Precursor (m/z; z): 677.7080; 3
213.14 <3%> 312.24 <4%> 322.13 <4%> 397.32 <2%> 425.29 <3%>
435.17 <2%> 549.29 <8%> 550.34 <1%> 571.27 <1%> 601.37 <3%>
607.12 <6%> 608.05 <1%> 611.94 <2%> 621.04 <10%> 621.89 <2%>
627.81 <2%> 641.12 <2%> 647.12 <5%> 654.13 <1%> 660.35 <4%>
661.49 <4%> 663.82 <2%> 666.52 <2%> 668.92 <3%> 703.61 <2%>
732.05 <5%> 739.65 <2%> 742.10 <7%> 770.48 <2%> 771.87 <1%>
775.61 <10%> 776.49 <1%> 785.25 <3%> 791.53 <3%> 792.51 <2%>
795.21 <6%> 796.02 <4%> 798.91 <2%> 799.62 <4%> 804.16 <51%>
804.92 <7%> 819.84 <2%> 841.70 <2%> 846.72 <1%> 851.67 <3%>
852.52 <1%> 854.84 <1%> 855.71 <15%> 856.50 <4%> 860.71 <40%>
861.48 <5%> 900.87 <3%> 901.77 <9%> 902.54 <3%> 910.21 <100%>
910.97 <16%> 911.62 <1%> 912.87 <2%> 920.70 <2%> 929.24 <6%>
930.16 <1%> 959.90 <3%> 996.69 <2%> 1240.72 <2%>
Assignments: y2 +FR at 322.13, y4 +NL at 549.29, y6 +LE at 791.53, y10 2+ at 647.12, y12 2+ +GL at 732.05, y13 2+ +S at 775.61, y14 2+ +G at 804.16, y15 2+ +I at 860.71, y16 2+ +V at 910.21, y16 3+ at 607.12, b2 +IV at 213.14, b3 +V at 312.24, b4 +I at 425.29, b8 at 739.65, b12 2+ at 621.04, b14 2+ +LE at 742.10, b15 2+ +N at 798.91, b16 2+ +L at 855.71, b17 2+ +F at 929.24, y5-H2O at 660.35, y16-NH3 2+ at 901.77, b12-H2O 2+ at 611.94, y4 isotope at 550.34, y6 isotope at 792.51
Suggested sequence: IVVIGSGLKEDELENLFR [99%]
Modifications: none; Calculated monoisotopic mass: 2030.1048 Da; Explained intensity: 73%; Organism: Butyrivibrio fibrisolvens

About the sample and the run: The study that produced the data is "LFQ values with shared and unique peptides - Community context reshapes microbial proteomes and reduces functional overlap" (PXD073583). Digestion protease: trypsin. Fragmentation | CID. Fragments were measured at unit resolution, so match them within 0.5 m/z.